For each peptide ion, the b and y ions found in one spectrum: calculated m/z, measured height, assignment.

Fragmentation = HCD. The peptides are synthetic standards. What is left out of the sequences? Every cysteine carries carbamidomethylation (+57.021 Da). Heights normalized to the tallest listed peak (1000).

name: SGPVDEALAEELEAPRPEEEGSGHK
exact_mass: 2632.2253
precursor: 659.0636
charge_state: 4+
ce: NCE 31
moz: [145.061,147.113,242.114,284.172,341.182,372.170,408.199,428.225,431.878,456.209,485.247,512.586,563.268,585.251,611.794,614.289,647.313,656.289,711.834,743.332,768.376,769.373,830.398,832.897,832.910,840.410,897.419,932.937,969.427,969.452,989.479,1024.998,1089.519,1098.495,1147.027,1147.033,1211.579,1222.581]
intensity: [16,35,47,28,65,16,10,15,10,56,53,12,10,53,595,25,623,209,1000,12,567,333,8,424,424,108,316,297,123,123,55,17,11,122,10,10,12,10]
assignment: ["b2+","y1+","b3+","y2+","b4+","y7++","y11+++","y4+","y12+++","b5+","y5+","y14+++","y10++","b6+","y11++","y6+","y12++","b7+","y13++","y7+","y14++","b8+","y23+++","y15++","b16++","b9+","y16++","y17++","y9+","b10+","y18++","y19++","y20++","b11+","b22++","y21++","b12+","y11+"]

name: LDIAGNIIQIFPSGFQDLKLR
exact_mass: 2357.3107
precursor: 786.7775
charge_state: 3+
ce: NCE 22
moz: [175.119,229.118,342.202,413.239,470.261,529.382,580.825,584.304,654.359,697.388,710.901,774.930,810.472,831.472,888.014,938.531,945.036,973.547,1009.065,1051.615,1065.607,1123.121,1160.642,1307.711]
intensity: [28,294,364,274,59,21,230,110,228,229,128,307,62,1000,254,39,219,922,861,70,346,195,146,43]
assignment: ["y1+","b2+","b3+","b4+","b5+","y4+","y10++","b6+","y11++","b7+","y12++","y13++","b8+","y14++","y15++","b9+","y16++","y17++","y18++","b10+","y19++","y20++","y10+","y11+"]

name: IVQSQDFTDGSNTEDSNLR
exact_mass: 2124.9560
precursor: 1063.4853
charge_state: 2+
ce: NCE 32
moz: [175.119,213.160,288.203,341.218,402.246,428.250,489.278,604.305,733.348,834.395,1035.470,1092.492,1207.519,1308.566,1455.635,1570.662,1785.752]
intensity: [281,325,114,379,169,153,599,315,166,269,258,1000,635,852,467,689,311]
assignment: ["y1+","b2+","y2+","b3+","y3+","b4+","y4+","y5+","y6+","y7+","y9+","y10+","y11+","y12+","y13+","y14+","y16+"]

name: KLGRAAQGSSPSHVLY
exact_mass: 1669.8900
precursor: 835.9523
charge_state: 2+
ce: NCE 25
moz: [531.293,597.383,639.339,688.873,715.363,715.377,725.442,745.415,771.905,802.409,946.463,956.527,1140.612,1277.671]
intensity: [32,15,403,1000,80,80,23,960,37,22,29,44,32,14]
assignment: ["y4+","b6+","b13++","b14++","y14++","y6+","b7+","b15++","y15++","y7+","y9+","b10+","b12+","b13+"]

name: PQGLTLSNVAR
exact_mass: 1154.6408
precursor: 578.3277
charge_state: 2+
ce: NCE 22
moz: [175.119,226.119,246.156,283.140,396.224,459.267,497.272,529.801,546.299,610.356,659.383,760.431,873.515,930.537,1058.595]
intensity: [66,628,49,81,224,63,50,208,287,94,195,525,76,1000,64]
assignment: ["y1+","b2+","y2+","b3+","b4+","y4+","b5+","y10++","y5+","b6+","y6+","y7+","y8+","y9+","y10+"]

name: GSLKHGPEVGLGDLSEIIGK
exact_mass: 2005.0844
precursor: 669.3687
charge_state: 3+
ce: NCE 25
moz: [145.061,147.113,159.113,204.134,258.145,317.218,380.234,403.711,430.302,453.246,481.756,522.800,523.299,538.298,551.311,559.345,566.809,580.320,600.845,624.323,646.377,680.865,713.893,724.381,742.404,759.461,788.902,806.416,810.933,845.444,874.488,901.986,905.484,930.497,931.509,931.523,962.505,1044.594,1101.615,1200.683]
intensity: [34,113,136,361,65,178,25,249,83,593,580,62,110,1000,48,68,259,72,39,304,335,231,50,79,40,178,139,142,64,194,242,141,133,74,962,962,85,142,293,46]
assignment: ["b2+","y1+","y3++","y2+","b3+","y3+","y7++","b8++","y4+","b9++","b10++","y10++","b5+","b11++","y11++","y5+","b12++","b6+","y12++","b13++","y6+","b14++","y14++","b15++","y15++","y7+","b16++","b8+","y16++","b17++","y8+","b18++","b9+","b19++","y9+","y18++","b10+","y10+","y11+","y12+"]

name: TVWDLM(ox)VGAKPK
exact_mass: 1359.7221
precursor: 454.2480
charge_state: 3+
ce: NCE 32
moz: [147.113,201.123,244.166,372.261,373.715,430.257,443.298,487.771,500.319,502.230,580.810,599.388,615.314,746.423,859.507,974.534]
intensity: [162,867,928,196,132,174,129,166,1000,92,289,771,77,359,247,359]
assignment: ["y1+","b2+","y2+","y3+","y7++","y8++","y4+","y9++","y5+","b4+","y10++","y6+","b5+","y7+","y8+","y9+"]

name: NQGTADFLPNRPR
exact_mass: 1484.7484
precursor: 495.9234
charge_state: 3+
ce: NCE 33
moz: [175.119,243.109,272.172,300.130,320.188,376.730,428.273,450.264,507.778,542.316,543.296,593.820,622.331,639.369,656.326,686.360,752.453,899.521,1014.548,1085.585]
intensity: [27,102,50,11,158,63,4,522,312,5,261,194,1000,127,5,24,15,7,3,3]
assignment: ["y1+","b2+","y2+","b3+","y5++","y6++","y3+","y7++","y8++","y4+","y9++","y10++","y11++","y5+","b12++","y12++","y6+","y7+","y8+","y9+"]

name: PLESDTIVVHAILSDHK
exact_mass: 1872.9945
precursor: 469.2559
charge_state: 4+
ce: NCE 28
moz: [147.113,211.144,284.172,340.187,373.549,411.243,427.219,460.751,486.231,510.285,542.246,546.290,559.819,581.809,599.315,616.362,643.293,666.885,712.399,756.377,783.436,920.495]
intensity: [119,87,214,112,30,31,83,458,132,278,262,55,1000,106,154,267,320,48,87,36,164,81]
assignment: ["y1+","b2+","y2+","b3+","y10+++","y11+++","b4+","y8++","y4+","y9++","b5+","b10++","y10++","b11++","y5+","y11++","b6+","y12++","y6+","b7+","y7+","y8+"]

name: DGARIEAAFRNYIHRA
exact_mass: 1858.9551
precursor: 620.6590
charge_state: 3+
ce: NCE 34
moz: [173.056,244.093,246.156,321.664,357.182,383.215,400.194,465.257,466.235,496.299,513.278,544.286,574.310,601.307,609.828,642.321,659.362,674.349,682.839,713.358,730.891,739.381,773.405,784.395,807.910,844.461]
intensity: [218,411,281,111,116,331,173,145,137,310,143,391,389,653,1000,452,404,855,302,355,842,430,755,608,408,171]
assignment: ["b2+","b3+","y2+","b6++","b7++","y3+","b4+","y7++","b9++","y4+","b5+","b10++","y9++","b11++","y10++","b6+","y5+","y11++","b12++","b7+","y12++","b13++","y6+","b8+","b14++","y14++"]